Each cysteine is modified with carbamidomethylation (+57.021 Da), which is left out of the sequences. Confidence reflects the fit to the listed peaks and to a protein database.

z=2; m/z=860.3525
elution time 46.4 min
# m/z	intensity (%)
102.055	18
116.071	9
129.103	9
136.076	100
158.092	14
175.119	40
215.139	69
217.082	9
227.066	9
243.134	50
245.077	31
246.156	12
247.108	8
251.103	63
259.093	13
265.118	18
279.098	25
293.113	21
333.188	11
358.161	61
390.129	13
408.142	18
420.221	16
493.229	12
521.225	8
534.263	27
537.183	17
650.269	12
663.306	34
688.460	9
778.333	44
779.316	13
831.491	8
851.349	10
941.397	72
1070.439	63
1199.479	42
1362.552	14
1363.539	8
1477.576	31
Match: IEDYEEYDENSSAR
Confidence: very strong
Lower-ranked matches: nothing close
Mods: none
Molecular formula: C71H102N18O32
Theoretical neutral mass: 1718.6908 Da
Error: -0.2 ppm
Bonds covered: 12 of 13
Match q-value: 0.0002
Matched peaks: E immonium = 102.06; Y immonium = 136.08; y1-NH3 = 158.09; y1 = 175.12; a2 = 215.14; int ED-CO = 217.08; int ED-H2O = 227.07; b2 = 243.13; int ED = 245.08; y2 = 246.16; int DY-CO = 251.10; int EE = 259.09; int YE-CO = 265.12; int DY = 279.10; int YE = 293.11; y3 = 333.19; b3 = 358.16; int EDY-H2O = 390.13; int EDY = 408.14; y4 = 420.22; a4 = 493.23; b4 = 521.23; y5 = 534.26; int EDYE = 537.18; b5 = 650.27; y6 = 663.31; y7 = 778.33; b6 = 779.32; parent-H2O 2+ = 851.35; y8 = 941.40; y9 = 1070.44; y10 = 1199.48; y11 = 1362.55; y12 = 1477.58

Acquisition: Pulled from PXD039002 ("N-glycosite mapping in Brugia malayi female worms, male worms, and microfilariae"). The biological source of the sample is Brugia malayi. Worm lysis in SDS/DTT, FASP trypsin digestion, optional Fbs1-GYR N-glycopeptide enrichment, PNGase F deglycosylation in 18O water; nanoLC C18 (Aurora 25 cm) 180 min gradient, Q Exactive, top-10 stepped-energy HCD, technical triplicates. The peptides come from proteins digested with trypsin. Fragmentation was carried out by HCD, with Q Exactive as the instrument.